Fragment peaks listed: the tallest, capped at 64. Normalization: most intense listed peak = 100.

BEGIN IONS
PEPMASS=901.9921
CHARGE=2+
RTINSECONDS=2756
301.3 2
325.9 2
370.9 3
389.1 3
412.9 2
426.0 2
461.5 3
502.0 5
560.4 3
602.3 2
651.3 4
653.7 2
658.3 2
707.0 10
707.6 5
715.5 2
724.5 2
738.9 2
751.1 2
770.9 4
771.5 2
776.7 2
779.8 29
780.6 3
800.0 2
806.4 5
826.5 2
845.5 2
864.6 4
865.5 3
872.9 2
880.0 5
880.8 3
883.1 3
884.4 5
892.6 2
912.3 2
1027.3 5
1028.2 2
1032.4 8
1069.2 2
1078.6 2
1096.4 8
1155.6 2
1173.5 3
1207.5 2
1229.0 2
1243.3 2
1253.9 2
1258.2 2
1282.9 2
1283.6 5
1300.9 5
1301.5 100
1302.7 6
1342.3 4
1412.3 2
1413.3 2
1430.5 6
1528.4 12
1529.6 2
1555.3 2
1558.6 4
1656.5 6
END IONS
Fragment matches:
1301.5: y(12)
779.8: y(15)^2+
1528.4: b(15)
707.0: y(6) or y(13)-H2O^2+
1096.4: b(11)
1032.4: y(9)
1430.5: y(13)
1656.5: b(16)
1302.7: y(12) isotope
884.4: b(9)
502.0: b(5)
1283.6: y(12)-H2O
806.4: y(7)
651.3: y(12)^2+
1558.6: y(15)
1342.3: b(13)
845.5: y(16)^2+
751.1: y(14)^2+
1243.3: b(12)
Possible peptides: {"LMGAEPGDLLVFVADKK": 0.99}
Modified residues: none; Calculated mass: 1801.9648 Da; Error: +2.7 ppm; Matched intensity: 67%; Source protein: Aspartate--tRNA ligase (aspS, A0A2T5IKC0); Residues: 383-399; Protein's organism: Trichococcus patagoniensis; Precursor neutral mass: 1801.970 Da

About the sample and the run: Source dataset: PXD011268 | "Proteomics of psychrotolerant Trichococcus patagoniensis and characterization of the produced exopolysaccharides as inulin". Source organism: Trichococcus patagoniensis. Experimental condition: strain: DSM 18806T; material: cells; treatment: growth at 30 °C; extract: French press lysate, in-gel tryptic digest; fraction: gel slice a. The digest was prepared with trypsin. MS instrument: LTQ Orbitrap | fragmentation: CID. MS2 resolution: low (0.5 m/z tolerance).